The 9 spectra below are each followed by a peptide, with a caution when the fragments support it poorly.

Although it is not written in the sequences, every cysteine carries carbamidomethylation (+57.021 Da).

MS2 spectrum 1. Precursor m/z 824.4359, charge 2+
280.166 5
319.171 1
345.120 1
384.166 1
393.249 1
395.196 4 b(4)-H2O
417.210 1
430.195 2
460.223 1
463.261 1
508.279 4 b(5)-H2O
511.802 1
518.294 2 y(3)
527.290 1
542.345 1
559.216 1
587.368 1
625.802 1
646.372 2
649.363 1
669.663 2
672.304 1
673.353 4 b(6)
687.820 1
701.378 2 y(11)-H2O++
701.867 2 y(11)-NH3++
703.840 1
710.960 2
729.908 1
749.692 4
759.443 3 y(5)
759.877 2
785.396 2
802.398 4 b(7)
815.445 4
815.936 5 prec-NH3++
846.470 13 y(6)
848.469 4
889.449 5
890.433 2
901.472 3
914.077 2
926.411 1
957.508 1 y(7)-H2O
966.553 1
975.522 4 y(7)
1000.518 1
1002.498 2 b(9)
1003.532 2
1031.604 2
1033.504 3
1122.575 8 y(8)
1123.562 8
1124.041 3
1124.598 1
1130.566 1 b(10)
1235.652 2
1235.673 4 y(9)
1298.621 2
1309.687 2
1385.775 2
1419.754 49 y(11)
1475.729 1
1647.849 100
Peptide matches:
* LDPSIFESLQK(+86.04)ER, 90%
Intensity explained: 37%; Protein match: RuvB-like 1 (Ruvbl1, P60122)

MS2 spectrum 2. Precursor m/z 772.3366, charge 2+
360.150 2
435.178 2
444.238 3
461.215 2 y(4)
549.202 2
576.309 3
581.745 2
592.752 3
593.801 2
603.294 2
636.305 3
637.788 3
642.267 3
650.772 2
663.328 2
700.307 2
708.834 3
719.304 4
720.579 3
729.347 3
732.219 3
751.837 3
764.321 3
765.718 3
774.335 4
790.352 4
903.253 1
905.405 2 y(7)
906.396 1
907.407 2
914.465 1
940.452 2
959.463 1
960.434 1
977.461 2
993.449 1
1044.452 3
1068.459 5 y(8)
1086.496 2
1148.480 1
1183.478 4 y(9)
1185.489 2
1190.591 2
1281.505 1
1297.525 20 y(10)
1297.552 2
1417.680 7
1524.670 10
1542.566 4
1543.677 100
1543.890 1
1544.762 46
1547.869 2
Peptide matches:
* FVNDYDK(+86.04)DNDGR, 40%

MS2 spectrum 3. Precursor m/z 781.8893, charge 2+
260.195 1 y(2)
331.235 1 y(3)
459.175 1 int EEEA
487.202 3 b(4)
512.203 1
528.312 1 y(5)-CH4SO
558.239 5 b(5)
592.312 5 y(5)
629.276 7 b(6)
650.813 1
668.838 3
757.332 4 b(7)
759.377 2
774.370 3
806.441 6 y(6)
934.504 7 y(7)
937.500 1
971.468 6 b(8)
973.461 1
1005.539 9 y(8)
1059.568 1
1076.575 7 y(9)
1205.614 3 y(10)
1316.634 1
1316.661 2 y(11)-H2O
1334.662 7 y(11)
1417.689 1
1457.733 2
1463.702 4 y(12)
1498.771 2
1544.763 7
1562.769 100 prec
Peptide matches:
* VEEEAAQK(+86.04)NM(+15.99)ALK, 90%
Intensity explained: 87%; Protein match: Myosin-9 (Myh9, Q8VDD5)

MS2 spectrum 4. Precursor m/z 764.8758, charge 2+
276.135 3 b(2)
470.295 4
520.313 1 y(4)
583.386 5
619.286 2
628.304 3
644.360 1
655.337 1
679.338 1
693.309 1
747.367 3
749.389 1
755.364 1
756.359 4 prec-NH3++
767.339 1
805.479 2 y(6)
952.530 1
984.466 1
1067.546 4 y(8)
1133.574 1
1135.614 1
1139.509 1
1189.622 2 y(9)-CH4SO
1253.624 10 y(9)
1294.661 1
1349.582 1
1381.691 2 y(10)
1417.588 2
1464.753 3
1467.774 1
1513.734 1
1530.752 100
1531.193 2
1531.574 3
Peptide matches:
* FQWDM(+15.99)AK(+86.04)YPIK, 85%
Intensity explained: 16%; Protein match: V-type proton ATPase subunit C 1 (Atp6v1c1, Q9Z1G3)

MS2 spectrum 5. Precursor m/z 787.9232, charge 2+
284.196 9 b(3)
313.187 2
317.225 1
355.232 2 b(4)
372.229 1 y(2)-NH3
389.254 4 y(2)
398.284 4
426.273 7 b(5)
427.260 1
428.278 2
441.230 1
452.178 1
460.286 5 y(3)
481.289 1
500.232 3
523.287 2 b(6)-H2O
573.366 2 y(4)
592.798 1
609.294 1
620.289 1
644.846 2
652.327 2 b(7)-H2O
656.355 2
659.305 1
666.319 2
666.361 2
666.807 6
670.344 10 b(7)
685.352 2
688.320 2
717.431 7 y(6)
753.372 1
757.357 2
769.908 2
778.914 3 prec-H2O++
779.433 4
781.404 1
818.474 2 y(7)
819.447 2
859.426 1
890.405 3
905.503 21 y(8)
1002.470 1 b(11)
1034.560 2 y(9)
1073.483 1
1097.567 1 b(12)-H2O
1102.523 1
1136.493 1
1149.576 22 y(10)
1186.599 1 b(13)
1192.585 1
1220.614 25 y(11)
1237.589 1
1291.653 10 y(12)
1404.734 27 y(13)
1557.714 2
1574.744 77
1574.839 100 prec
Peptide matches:
* GILAADESTGSIAK(+86.04)R, 90%
Intensity explained: 66%

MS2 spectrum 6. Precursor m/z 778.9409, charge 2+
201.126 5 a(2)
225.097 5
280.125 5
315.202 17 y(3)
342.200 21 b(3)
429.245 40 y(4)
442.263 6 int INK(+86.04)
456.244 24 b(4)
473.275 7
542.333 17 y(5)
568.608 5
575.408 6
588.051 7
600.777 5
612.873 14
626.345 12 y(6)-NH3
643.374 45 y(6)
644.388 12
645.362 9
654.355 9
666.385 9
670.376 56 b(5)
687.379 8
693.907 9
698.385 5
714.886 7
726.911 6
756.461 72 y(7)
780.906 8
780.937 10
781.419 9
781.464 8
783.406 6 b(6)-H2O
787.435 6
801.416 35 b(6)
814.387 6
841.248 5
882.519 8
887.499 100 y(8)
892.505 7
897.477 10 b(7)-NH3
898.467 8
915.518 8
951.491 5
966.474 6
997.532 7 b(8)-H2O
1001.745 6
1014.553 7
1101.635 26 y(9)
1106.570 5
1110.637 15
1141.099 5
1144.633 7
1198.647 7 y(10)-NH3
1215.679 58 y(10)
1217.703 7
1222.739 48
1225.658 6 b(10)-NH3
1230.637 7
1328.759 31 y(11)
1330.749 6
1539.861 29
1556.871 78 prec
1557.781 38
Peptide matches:
* DLINK(+86.04)MLTINPAK, 90%
Intensity explained: 63%; Protein match: Calcium/calmodulin-dependent protein kinase type II subunit delta (Camk2d, Q6PHZ2)

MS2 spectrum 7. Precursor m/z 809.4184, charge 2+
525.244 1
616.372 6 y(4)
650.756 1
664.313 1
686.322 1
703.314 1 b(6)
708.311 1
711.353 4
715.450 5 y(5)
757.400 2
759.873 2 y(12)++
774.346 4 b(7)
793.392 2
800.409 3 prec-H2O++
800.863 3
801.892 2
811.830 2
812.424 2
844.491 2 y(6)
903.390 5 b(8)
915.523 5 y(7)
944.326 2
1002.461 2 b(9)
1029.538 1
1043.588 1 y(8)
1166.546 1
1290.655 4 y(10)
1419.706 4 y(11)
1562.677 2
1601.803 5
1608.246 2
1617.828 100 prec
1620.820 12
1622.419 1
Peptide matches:
* VVESCQAEVNK(+86.04)LR, 85%
Intensity explained: 75%; Protein match: BRISC complex subunit Abraxas 2 (Abraxas2, Q3TCJ1)

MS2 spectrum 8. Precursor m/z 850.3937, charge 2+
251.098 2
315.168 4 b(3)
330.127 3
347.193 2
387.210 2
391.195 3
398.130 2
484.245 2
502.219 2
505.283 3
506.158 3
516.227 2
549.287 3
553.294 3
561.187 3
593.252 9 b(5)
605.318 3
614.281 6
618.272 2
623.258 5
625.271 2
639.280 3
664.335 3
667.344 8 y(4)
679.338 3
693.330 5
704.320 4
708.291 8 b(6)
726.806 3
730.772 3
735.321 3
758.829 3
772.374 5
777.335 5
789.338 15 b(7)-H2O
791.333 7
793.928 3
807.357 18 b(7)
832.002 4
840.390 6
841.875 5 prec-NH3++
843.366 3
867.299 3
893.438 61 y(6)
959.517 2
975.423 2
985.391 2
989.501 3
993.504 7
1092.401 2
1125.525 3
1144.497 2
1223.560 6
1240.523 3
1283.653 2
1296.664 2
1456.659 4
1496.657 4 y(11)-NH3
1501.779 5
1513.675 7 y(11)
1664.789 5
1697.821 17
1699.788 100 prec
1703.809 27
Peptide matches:
* SVQYDDVPEYK(+86.04)DR, 90%
Intensity explained: 53%; Protein match: CD166 antigen (Alcam, Q61490)

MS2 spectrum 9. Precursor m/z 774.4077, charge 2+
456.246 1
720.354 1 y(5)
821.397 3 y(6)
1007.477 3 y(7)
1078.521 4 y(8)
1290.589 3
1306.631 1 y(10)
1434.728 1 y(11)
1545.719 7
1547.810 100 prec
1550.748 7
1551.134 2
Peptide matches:
* IKDIAWTEDSK(+86.04)R, 35%

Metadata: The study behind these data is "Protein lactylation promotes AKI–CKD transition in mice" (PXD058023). The sample under study is from Mus musculus. Kidney tissue ground in liquid nitrogen and lysed in 8 M urea with deacetylase inhibitors (NAM, TSA). Proteins reduced with DTT, alkylated with iodoacetamide and digested with trypsin. Lactyl-lysine peptides enriched, analysed by LC-MS/MS on a timsTOF Pro. The digest was prepared with trypsin. What were the spectra measured on? timsTOF Pro. Processing: isotope clusters collapsed and converted to charge 1; other peaks left as measured.